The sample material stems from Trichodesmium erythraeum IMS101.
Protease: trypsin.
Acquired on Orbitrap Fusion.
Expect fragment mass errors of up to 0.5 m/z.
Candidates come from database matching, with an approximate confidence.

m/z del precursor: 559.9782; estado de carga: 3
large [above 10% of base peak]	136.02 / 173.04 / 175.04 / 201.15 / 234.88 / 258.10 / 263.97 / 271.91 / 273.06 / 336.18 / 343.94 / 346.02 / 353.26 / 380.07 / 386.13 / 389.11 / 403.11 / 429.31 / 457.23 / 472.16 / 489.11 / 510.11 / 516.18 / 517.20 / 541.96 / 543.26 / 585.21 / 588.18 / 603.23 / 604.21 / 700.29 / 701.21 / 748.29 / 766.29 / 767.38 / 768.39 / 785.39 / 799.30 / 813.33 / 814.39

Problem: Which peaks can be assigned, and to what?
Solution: {"y1 +R": 175.04, "y3 +ID": 403.11, "y4 +L": 516.18, "y5 +S": 603.23, "y6 +Y": 766.29, "b4": 457.23, "b5 +Q": 585.21, "b6 +D": 700.29, "b7 +L": 813.33, "y2-17": 273.06, "y3-17": 386.13, "y6-18": 748.29, "immonium Y": 136.02, "b6 13C": 701.21, "y6 13C": 767.38}

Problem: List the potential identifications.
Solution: IPFVQDLVYSLIDR (prob. 99%)

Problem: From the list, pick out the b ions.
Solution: b4, b5, b6 and b7.

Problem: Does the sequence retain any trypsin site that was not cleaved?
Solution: None were missed.